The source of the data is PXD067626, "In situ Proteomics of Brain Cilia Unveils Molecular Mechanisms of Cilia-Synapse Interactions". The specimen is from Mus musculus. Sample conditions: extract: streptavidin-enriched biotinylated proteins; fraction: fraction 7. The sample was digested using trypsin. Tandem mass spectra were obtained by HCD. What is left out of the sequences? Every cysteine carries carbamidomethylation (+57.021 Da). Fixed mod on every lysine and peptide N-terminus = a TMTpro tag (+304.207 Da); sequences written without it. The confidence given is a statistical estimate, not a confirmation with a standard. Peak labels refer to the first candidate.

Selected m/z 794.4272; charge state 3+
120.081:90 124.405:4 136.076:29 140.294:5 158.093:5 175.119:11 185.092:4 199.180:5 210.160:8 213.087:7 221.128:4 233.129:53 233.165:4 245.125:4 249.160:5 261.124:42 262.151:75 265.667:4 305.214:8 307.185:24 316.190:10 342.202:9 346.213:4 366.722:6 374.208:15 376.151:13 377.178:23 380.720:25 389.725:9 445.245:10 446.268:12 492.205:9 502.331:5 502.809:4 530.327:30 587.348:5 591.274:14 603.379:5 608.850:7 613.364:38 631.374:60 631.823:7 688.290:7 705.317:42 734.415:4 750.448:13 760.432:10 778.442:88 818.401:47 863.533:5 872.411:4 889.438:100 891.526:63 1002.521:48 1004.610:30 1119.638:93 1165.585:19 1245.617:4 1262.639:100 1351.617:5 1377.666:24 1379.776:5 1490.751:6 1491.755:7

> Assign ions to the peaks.
175.119 y1, 262.151 y2, 377.178 y3, 492.205 y4, 591.274 y5, 705.317 y6, 818.401 y7, 889.438 y8, 1002.521 y9, 1165.585 y10, 1262.639 y11, 631.823 y11^2, 1377.666 y12, 1490.751 y13, 530.327 b2, 631.374 b3, 778.442 b4, 891.526 b5, 1004.610 b6, 1119.638 b7, 158.093 y1-NH3, 245.125 y2-NH3, 688.290 y6-NH3, 872.411 y8-NH3, 1245.617 y11-NH3, 613.364 b3-H2O, 760.432 b4-H2O, 502.331 a2, 603.379 a3, 750.448 a4, 863.533 a5, 185.092 int. DP-CO, 213.087 int. DP, 233.129 int. PY-CO, 261.124 int. PY, 342.202 int. LLD, 374.208 int. PYI, 376.151 int. DPY, 445.245 int. PYIA, 120.081 imm F, 136.076 imm Y, 305.214 whole tag, 1491.755 y13 M+1

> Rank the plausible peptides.
PQTFLLDPYIALNVDDSR - 0.99

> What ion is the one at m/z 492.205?
The ion observed at m/z 492.205 is y4. It represents the last 4 residues (DDSR), charge 1+.